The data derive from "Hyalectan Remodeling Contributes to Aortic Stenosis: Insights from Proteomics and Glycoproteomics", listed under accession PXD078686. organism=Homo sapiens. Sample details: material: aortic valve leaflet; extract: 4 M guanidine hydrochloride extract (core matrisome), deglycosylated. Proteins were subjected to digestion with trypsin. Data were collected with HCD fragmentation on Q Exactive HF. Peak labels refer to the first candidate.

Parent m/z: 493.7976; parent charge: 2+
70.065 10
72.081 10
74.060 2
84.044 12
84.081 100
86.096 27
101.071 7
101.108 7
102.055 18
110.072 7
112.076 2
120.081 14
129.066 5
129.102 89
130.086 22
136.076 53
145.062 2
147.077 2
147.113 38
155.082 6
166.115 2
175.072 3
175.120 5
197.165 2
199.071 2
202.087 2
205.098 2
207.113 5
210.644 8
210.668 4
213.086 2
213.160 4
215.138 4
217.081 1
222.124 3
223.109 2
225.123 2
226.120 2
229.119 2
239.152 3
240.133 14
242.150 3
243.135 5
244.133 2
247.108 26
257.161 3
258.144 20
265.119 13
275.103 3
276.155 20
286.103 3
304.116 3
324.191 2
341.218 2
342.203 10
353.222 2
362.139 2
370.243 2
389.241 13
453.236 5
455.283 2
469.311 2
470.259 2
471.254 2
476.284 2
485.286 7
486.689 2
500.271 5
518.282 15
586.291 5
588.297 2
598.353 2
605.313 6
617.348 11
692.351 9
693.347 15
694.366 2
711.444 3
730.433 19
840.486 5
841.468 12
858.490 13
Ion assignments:
147.113,y1
276.155,y2
389.241,y3
518.282,y4
617.348,y5
730.433,y6
858.490,y7
257.161,b2
370.243,b3
469.311,b4
598.353,b5
711.444,b6
840.486,b7
129.102,y1-H2O
130.086,y1-NH3
258.144,y2-H2O
500.271,y4-H2O
841.468,y7-NH3
239.152,b2-H2O
240.133,b2-NH3
353.222,b3-NH3
101.108,a1
485.286,parent-NH3++
324.191,internal LVE-H2O
341.218,internal QLV
342.203,internal LVE
455.283,internal LVEI
470.259,internal QLVE
72.081,imm V
84.044,imm E-H2O
84.081,imm K-NH3
86.096,imm L/I
101.071,imm Q
102.055,imm E
Plausible peptides:
1. KQLVEIEK (99%)
Mods: none
Formula: C44H79N11O14
Calculated mass: 985.5808 Da
Share of listed intensity explained: 66%